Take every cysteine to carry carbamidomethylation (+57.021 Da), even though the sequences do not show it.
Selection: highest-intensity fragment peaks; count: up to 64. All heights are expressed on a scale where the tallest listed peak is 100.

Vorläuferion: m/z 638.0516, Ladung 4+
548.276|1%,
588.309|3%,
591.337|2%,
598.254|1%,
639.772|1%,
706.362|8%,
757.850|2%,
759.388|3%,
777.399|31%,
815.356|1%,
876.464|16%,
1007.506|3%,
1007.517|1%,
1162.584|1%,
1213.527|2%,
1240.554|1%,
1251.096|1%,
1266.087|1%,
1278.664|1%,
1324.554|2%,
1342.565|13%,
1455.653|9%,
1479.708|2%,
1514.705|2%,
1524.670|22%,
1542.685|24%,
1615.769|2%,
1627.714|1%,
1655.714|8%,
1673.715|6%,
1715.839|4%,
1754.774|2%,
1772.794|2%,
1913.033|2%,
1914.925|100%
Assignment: VHTVRDEECSELSMVADK[hydroxyisobutyryl]TEK - uncertain
Precursor neutral mass: 2548.177 Da
What each peak is: 591.337 [y(4)], 706.362 [y(5)], 777.399 [y(6)], 876.464 [y(7)], 1007.506 [y(8)], 1213.527 [b(10)], 1342.565 [b(11)], 1455.653 [b(12)], 1542.685 [b(13)], 1673.715 [b(14)], 1772.794 [b(15)], 759.388 [y(6)-H2O], 1324.554 [b(11)-H2O], 1524.670 [b(13)-H2O], 1655.714 [b(14)-H2O], 1754.774 [b(15)-H2O]

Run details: Taxonomy: Mus musculus. Experimental condition: material: kidney. Digestion: trypsin. Source instrument: timsTOF Pro. Multiply charged fragments may be listed at their singly charged m/z, since the data were charge-deconvoluted.